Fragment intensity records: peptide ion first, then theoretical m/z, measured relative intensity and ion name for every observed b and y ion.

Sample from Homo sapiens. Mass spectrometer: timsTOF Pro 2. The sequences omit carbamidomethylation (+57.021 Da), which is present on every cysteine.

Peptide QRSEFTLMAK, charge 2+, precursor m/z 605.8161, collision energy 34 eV
501.24 999 b4
563.32 784 y5
648.31 759 b5
749.36 771 b6
862.44 557 b7
926.47 632 y8
993.48 493 b8
1064.52 822 b9

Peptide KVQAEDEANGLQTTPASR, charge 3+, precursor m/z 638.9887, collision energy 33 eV
430.24 999 y4
521.74 305 b10++
531.29 311 y5
556.31 292 b5
632.34 505 y6
671.34 445 b6
760.39 889 y7
871.42 627 b8
985.46 347 b9
1042.48 360 b10

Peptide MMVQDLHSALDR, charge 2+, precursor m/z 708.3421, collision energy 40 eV
263.09 700 b2
362.16 260 b3
561.30 999 y5
605.24 406 b5
698.36 705 y6
718.33 310 b6
811.44 451 y7
855.39 463 b7
926.47 220 y8
1013.45 113 b9
1153.60 423 y10

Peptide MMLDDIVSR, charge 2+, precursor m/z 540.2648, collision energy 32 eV
262.15 434 y2
263.09 154 b2
361.22 151 y3
376.17 179 b3
474.30 232 y4
589.33 638 y5
606.23 107 b5
704.36 999 y6
817.44 716 y7
948.48 430 y8

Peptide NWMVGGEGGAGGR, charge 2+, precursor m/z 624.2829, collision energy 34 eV
301.13 543 b2
432.17 472 b3
531.24 362 b4
660.31 669 y8
717.33 433 y9
816.40 999 y10
947.44 511 y11
1133.52 393 y12

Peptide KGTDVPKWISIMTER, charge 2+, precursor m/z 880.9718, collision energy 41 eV
402.20 308 b4
501.27 527 b5
536.25 602 y4
649.33 999 y5
849.45 417 y7
1035.53 315 y8
1260.68 308 y10
1359.75 424 y11

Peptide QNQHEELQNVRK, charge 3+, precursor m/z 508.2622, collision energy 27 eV
243.11 617 b2
322.70 744 y5++
516.33 509 y4
576.81 862 y9++
640.84 999 y10++
644.38 793 y5
697.86 881 y11++
757.47 637 y6
886.51 705 y7
1015.55 401 y8
1152.61 450 y9